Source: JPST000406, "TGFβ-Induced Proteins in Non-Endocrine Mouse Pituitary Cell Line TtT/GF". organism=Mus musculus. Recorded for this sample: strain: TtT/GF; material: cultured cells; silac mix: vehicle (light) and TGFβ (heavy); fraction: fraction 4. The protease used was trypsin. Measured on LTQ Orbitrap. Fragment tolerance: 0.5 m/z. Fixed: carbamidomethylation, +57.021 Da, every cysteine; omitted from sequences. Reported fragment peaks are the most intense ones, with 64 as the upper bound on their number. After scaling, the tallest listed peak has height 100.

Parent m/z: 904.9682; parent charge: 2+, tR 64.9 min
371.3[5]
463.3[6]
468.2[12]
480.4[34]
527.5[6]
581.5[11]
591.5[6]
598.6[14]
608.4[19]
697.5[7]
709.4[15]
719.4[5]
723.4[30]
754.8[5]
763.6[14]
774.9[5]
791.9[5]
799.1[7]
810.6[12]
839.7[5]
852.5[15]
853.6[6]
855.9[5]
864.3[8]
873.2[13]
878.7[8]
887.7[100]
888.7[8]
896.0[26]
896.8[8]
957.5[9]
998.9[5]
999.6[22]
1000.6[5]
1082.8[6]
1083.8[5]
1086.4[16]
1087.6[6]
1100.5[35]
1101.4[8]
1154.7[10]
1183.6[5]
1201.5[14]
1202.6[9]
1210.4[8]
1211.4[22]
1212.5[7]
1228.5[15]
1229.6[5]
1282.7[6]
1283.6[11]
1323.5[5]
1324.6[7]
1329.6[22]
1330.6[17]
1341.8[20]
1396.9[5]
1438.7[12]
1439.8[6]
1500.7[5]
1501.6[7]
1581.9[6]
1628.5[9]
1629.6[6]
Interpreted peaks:
- 463.3: y4-NH3
- 468.2: b5
- 480.4: y4
- 581.5: b6
- 591.5: y5-NH3
- 608.4: y5
- 709.4: b7
- 723.4: y6
- 763.6: y13 2+
- 799.1: y14 2+
- 810.6: b8
- 852.5: y7
- 853.6: y7 iso1
- 896.0: prec-H2O 2+
- 957.5: b9
- 999.6: y8
- 1000.6: y8 iso1
- 1086.4: b10
- 1087.6: b10 iso1
- 1100.5: y9
- 1101.4: y9 iso1
- 1183.6: b11-H2O
- 1201.5: b11
- 1202.6: b11 iso1
- 1211.4: y10-NH3
- 1212.5: y10-NH3 iso1
- 1228.5: y10
- 1229.6: y10 iso1
- 1323.5: y11-H2O
- 1324.6: y11-NH3
- 1329.6: b12
- 1330.6: b12 iso1
- 1341.8: y11
- 1500.7: b14
Best candidate: VIAALLQTM[Oxidation]EDQGNQR[Label:13C(6)] [99%]
Modified residues: oxidation on M9 and a heavy SILAC label on R16
Elemental formula: C68[13C]6H127N23O27S
Calculated mass: 1807.9194 Da
Error: +1.4 ppm
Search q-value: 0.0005
Residues whose order the peaks leave open: V1-I2, A4-L5, G13-N14, Q15-R16